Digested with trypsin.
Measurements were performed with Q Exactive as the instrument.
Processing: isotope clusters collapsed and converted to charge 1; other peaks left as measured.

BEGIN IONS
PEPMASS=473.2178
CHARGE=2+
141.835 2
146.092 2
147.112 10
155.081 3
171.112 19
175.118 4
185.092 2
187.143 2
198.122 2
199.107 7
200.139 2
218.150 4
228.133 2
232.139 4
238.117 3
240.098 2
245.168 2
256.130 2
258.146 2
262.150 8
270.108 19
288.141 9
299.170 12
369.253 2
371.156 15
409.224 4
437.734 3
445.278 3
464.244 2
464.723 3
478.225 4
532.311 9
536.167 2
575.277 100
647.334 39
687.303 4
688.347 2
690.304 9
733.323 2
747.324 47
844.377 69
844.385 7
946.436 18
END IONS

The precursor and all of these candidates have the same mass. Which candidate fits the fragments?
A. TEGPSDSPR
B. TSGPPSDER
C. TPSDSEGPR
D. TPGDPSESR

Which one? D, TPGDPSESR. Looking at matched b and y ions, we get 2 for A, 2 for B, 4 for C and 11 for D.

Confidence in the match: 0.99
Peak annotations: int(PG) (155.081); a2 (171.112); y1 (175.118); int(PS) (185.092); b2 (199.107); a3 (228.133); b3-H2O (238.117); b3 (256.130); y2 (262.150); int(PGD) (270.108); y5 2+ (288.141); b4 (371.156); y4 (478.225); y5 (575.277); y6 (690.304); y7 (747.324); y8 (844.377)